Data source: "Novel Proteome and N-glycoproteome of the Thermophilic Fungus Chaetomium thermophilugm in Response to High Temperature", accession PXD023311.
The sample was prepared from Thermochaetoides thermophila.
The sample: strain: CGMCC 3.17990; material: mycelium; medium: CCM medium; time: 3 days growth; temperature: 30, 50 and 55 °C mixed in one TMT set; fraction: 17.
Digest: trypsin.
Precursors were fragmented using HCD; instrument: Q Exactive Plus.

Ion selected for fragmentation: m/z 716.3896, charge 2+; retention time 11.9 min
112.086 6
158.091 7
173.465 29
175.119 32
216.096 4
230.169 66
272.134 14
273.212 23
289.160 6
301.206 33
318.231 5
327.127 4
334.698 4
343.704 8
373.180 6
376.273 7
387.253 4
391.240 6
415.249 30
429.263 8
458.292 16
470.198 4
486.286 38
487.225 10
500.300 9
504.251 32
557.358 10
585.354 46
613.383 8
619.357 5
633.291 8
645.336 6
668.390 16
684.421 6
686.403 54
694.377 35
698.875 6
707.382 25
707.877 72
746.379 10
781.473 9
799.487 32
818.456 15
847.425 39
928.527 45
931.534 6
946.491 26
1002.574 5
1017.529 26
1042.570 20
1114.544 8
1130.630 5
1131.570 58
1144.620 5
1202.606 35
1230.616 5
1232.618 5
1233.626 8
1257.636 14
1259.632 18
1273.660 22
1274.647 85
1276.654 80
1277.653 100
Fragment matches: 175.119 -> y1, 289.160 -> y2, 504.251 -> y4, 633.291 -> y5, 746.379 -> y6, 847.425 -> y7, 946.491 -> y8, 1017.529 -> y9, 1131.570 -> y10, 301.206 -> b1, 415.249 -> b2, 486.286 -> b3, 585.354 -> b4, 686.403 -> b5, 799.487 -> b6, 928.527 -> b7, 1042.570 -> b8, 158.091 -> y1-NH3, 272.134 -> y2-NH3, 373.180 -> y3-NH3, 487.225 -> y4-NH3, 1114.544 -> y10-NH3, 668.390 -> b5-H2O, 781.473 -> b6-H2O, 273.212 -> a1, 387.253 -> a2, 458.292 -> a3, 557.358 -> a4, 707.382 -> precursor-H2O(2+), 707.877 -> precursor-NH3(2+), 216.096 -> int NT, 112.086 -> R-NH3 immonium, 230.169 -> intact tag
Potential peptides:
  [+229.1629]-ANAVTIENTNR - 99%
Modifications: a TMT 6/10/11-plex tag on the N-terminus | Calculated monoisotopic mass: 1430.7680 Da | Error: -2.4 ppm | Share of listed intensity explained: 60% | Cleavages seen: 10 of 10 | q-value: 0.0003 | Protein: Adenylyl cyclase-associated protein (CTHT_0034130, G0S645) | Species: Chaetomium thermophilum | Observed mass: 1430.765 Da | Order not fixed by the main ion series: none
Probably co-isolated: [+229.1629]-AQAIAQENK[+229.1629] (2+), giving 376.273 -> y1, 429.263 -> b2, 500.300 -> b3, 613.383 -> b4, 619.357 -> y3, 684.421 -> b5, 818.456 -> y5, 931.534 -> y6, 1002.574 -> y7, 1130.630 -> y8